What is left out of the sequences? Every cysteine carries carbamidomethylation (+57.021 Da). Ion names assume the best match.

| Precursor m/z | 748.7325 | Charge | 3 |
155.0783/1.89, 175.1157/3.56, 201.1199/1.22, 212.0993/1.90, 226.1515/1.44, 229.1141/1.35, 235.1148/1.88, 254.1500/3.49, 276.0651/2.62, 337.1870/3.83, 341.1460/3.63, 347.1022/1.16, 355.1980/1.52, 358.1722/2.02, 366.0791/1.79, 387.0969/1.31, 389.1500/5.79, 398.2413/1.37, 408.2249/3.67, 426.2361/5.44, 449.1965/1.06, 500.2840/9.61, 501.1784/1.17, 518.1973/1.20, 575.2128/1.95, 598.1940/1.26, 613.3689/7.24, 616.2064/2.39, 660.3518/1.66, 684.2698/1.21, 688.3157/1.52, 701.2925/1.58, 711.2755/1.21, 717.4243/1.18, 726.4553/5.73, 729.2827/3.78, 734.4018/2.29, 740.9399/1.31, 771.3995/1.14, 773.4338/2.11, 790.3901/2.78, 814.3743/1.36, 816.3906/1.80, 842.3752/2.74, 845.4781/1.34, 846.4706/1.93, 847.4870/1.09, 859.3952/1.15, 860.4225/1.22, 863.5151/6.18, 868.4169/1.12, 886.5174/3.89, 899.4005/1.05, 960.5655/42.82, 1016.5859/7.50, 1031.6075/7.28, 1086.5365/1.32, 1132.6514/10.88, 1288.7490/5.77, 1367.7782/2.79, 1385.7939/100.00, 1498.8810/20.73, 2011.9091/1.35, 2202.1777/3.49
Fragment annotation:
ion	m/z
y1	175.12
y4	500.28
y5	613.37
y6	726.46
y7	863.52
y8	960.57
y9	1031.61
y10	1132.65
y12	1288.75
y13	1385.79
y14	1498.88
b3	358.17
b4	518.20
b7	859.40
y7-NH3	846.47
y13-H2O	1367.78
y14-H2O(2+)	740.94
b2-NH3	212.10
b3-NH3	341.15
b4-NH3	501.18
b5-NH3	616.21
b6-NH3	729.28
b7-NH3	842.38
PGV internal	254.15
CD internal	276.07
GEC internal	347.10
PGVT internal	355.20
CDL internal	389.15
PGVTA internal	426.24
Rank 1: K(+43.01)GECDLIPGVTAPHIIPVER
Reliability: low
Runners-up: (+43.01)-KGECDLIPGVTAPHIIPVER (very low)
Localization is not certain.
Precursor neutral mass: 2243.176 Da

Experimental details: Sample: Enterobacter cloacae. Recorded for this sample: strain: ATCC 23355; material: cell lysate; extract: streptavidin enrichment of click-labelled proteins. Protease: trypsin. Instrument: Q Exactive Plus. Processing: isotope clusters collapsed and converted to charge 1; other peaks left as measured.